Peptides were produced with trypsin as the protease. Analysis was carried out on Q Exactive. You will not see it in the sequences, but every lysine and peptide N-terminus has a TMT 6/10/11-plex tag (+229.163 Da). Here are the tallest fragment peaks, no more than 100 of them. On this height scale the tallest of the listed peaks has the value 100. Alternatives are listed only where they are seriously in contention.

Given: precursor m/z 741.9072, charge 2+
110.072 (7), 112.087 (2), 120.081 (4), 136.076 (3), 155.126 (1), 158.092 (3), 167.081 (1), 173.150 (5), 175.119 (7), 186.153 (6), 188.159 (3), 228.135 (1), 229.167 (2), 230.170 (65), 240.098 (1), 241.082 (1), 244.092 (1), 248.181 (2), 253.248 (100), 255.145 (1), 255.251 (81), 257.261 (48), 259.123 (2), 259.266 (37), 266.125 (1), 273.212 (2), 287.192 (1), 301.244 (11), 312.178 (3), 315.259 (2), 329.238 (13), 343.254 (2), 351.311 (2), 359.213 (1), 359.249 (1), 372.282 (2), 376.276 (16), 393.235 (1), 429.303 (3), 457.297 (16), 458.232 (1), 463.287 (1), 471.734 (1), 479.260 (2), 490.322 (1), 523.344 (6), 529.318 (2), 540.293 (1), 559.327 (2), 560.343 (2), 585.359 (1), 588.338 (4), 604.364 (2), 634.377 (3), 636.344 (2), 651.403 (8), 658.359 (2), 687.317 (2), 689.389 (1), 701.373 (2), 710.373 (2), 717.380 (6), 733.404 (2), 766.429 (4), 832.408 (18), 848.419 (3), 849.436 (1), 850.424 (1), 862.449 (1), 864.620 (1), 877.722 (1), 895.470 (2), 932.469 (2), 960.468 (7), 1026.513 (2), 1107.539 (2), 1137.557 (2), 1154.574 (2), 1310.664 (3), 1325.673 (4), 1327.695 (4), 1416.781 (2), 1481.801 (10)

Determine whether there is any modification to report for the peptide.
No reportable modification.

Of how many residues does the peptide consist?
It has 8 residues.

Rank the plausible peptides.
VQMEDQFK
Posterior probability: 0.99

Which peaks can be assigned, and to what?
y1 = 376.276, y2 = 523.344, y3 = 651.403, y4 = 766.429, y5 = 895.470, y6 = 1026.513, y7 = 1154.574, b1 = 329.238, b2 = 457.297, b3 = 588.338, b4 = 717.380, b5 = 832.408, b6 = 960.468, b7 = 1107.539, y1-17 = 359.249, y3-17 = 634.377, a1 = 301.244, a2 = 429.303, a3 = 560.343, a4 = 689.389, a6 = 932.469, imm. F = 120.081, intact tag = 230.170